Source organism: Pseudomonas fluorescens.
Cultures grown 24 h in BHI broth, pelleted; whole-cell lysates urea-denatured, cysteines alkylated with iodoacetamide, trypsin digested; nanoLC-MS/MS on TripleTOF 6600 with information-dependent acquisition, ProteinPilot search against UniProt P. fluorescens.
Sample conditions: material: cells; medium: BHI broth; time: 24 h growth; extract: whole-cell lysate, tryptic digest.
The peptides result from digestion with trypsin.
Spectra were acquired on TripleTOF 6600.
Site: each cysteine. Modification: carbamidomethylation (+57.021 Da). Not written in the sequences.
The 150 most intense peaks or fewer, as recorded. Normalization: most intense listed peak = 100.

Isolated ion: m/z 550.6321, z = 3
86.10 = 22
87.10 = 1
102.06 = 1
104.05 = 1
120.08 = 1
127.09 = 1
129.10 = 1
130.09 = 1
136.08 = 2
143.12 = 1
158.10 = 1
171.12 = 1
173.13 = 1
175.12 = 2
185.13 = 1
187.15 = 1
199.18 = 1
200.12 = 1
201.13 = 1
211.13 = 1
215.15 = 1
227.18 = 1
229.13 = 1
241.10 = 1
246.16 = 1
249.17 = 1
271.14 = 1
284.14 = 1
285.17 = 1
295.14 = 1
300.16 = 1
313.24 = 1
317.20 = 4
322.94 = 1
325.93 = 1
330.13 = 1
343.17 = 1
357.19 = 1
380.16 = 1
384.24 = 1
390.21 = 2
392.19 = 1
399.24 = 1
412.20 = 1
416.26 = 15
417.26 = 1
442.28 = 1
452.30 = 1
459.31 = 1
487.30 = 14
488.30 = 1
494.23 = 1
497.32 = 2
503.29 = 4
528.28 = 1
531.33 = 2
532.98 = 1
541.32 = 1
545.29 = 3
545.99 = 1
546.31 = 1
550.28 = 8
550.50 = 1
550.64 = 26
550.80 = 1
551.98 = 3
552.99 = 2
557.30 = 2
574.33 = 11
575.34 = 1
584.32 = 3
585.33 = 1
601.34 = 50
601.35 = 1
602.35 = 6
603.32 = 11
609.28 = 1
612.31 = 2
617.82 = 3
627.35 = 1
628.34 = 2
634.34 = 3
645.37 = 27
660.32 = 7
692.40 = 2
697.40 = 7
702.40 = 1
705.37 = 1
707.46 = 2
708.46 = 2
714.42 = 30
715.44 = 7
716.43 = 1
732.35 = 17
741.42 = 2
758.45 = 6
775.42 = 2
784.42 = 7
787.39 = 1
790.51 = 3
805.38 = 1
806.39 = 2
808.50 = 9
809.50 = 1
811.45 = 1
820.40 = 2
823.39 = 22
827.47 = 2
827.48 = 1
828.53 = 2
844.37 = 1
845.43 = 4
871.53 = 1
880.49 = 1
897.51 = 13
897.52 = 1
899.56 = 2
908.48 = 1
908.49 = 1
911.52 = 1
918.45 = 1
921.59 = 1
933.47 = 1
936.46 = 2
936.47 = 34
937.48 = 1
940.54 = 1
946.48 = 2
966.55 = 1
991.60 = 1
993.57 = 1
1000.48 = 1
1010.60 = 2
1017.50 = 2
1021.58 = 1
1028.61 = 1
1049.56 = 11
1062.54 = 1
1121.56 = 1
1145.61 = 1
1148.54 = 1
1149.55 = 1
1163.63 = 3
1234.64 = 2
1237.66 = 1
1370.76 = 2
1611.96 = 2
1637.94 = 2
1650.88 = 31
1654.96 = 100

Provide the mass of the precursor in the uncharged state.
Applying (m/z − 1.00728) × 3 yields 1648.874 Da.

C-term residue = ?
Arginine, R.

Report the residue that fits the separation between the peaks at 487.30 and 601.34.
The match is asparagine (N): gap 114.04, residue mass 114.04.

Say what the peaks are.
175.12: y1 | 246.16: y2 | 317.20: y3 | 416.26: y4 | 487.30: y5 | 601.34: y6 | 714.42: y7 | 545.29: b5 | 660.32: b6 | 823.39: b7 | 412.20: b7++ | 936.46: b8 | 1049.56: b9 | 1234.64: b11 | 617.82: b11++ | 229.13: y2-NH3 | 300.16: y3-NH3 | 399.24: y4-NH3 | 584.32: y6-NH3 | 697.40: y7-NH3 | 805.38: b7-H2O | 918.45: b8-H2O | 1145.61: b10-H2O | 908.48: a8 | 86.10: imm(L/I) | 136.08: imm(Y) | 417.26: y4 iso1

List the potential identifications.
SKDLTDYLLNAVAAR, probability 0.95

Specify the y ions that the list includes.
y1, y2, y3, y4, y5, y6 and y7.

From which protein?
Ribosomal RNA small subunit methyltransferase C (rsmC, A0A5E6TW15), residues 78 to 92 (other genes whose proteins hold it: 3).